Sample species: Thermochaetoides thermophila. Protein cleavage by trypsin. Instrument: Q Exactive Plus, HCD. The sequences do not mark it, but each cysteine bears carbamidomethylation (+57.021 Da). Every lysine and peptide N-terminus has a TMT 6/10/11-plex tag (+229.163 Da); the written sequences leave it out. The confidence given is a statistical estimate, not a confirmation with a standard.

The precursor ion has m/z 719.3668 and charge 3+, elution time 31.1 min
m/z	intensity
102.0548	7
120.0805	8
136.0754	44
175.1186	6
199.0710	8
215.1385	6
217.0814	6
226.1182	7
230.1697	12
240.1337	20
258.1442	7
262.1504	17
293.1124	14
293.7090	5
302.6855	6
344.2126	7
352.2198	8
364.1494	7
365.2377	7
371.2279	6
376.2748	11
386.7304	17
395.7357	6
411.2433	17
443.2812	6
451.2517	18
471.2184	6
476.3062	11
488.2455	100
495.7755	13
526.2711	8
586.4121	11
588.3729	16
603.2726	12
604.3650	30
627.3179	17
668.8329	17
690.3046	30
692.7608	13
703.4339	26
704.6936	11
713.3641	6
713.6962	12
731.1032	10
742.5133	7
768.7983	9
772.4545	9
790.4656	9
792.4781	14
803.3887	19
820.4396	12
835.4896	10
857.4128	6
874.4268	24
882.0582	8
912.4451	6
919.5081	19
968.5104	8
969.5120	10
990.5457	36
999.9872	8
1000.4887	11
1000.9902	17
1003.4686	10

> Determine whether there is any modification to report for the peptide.
Nope.

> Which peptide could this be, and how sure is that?
FVQVSEAYEALSDPESR (0.90)

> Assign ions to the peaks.
175.1186 -> y(1) +R; 262.1504 -> y(2) +S; 488.2455 -> y(4) +PE; 603.2726 -> y(5) +D; 690.3046 -> y(6) +S; 803.3887 -> y(7) +L; 874.4268 -> y(8) +A; 1003.4686 -> y(9) +E; 476.3062 -> b(2) +FV; 604.3650 -> b(3) +Q; 703.4339 -> b(4) +V; 790.4656 -> b(5) +S; 919.5081 -> b(6) +E; 990.5457 -> b(7) +A; 471.2184 -> y(4)-NH3; 772.4545 -> b(5)-H2O; 713.3641 -> parent-H2O(3+); 199.0710 -> internal SE-H2O; 217.0814 -> internal SE; 293.1124 -> internal YE; 364.1494 -> internal EAY; 102.0548 -> E immonium; 120.0805 -> F immonium; 136.0754 -> Y immonium; 230.1697 -> tag ion; 713.6962 -> parent-H2O(3+) iso1

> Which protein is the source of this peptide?
Uncharacterized protein (CTHT_0063730, G0SEH1, Chaetomium thermophilum), residues 65 to 81.